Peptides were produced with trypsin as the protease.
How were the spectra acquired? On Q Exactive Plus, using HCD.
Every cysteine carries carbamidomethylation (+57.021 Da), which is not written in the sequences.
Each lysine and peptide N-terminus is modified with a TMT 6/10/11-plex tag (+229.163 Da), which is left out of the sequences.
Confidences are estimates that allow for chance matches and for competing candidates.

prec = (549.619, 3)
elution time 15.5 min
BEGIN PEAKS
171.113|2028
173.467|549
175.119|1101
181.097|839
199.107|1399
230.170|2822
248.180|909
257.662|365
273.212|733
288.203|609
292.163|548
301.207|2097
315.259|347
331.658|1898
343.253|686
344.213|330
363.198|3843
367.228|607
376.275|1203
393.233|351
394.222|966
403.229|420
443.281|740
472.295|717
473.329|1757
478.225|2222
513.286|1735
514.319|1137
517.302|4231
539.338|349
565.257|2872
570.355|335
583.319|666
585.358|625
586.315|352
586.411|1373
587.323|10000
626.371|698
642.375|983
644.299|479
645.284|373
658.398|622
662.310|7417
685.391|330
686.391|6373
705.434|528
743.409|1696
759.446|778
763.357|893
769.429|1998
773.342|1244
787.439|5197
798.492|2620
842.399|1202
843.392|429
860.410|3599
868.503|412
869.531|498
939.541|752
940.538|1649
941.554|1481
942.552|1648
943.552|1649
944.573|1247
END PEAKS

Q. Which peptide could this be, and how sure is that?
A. IEDVTPTPSDSTR
Estimated confidence: 99%
Not ruled out: none

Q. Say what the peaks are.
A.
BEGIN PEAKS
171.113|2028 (internal-TP-CO)
173.467|549 (?)
175.119|1101 (y1)
181.097|839 (internal-TP-H2O)
199.107|1399 (internal-TP)
230.170|2822 (whole tag)
248.180|909 (?)
257.662|365 (?)
273.212|733 (?)
288.203|609 (?)
292.163|548 (?)
301.207|2097 (?)
315.259|347 (a1)
331.658|1898 (y6++)
343.253|686 (b1)
344.213|330 (?)
363.198|3843 (y3)
367.228|607 (?)
376.275|1203 (?)
393.233|351 (?)
394.222|966 (?)
403.229|420 (?)
443.281|740 (?)
472.295|717 (b2)
473.329|1757 (?)
478.225|2222 (y4)
513.286|1735 (?)
514.319|1137 (?)
517.302|4231 (?)
539.338|349 (?)
565.257|2872 (y5)
570.355|335 (?)
583.319|666 (?)
585.358|625 (?)
586.315|352 (?)
586.411|1373 (?)
587.323|10000 (b3)
626.371|698 (?)
642.375|983 (?)
644.299|479 (y6-H2O)
645.284|373 (y6-NH3)
658.398|622 (a4)
662.310|7417 (y6)
685.391|330 (?)
686.391|6373 (b4)
705.434|528 (?)
743.409|1696 (?)
759.446|778 (a5)
763.357|893 (y7)
769.429|1998 (b5-H2O)
773.342|1244 (?)
787.439|5197 (b5)
798.492|2620 (?)
842.399|1202 (y8-H2O)
843.392|429 (?)
860.410|3599 (y8)
868.503|412 (?)
869.531|498 (?)
939.541|752 (?)
940.538|1649 (?)
941.554|1481 (?)
942.552|1648 (?)
943.552|1649 (?)
944.573|1247 (?)
END PEAKS

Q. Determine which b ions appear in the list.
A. b1, b2, b3, b4 and b5.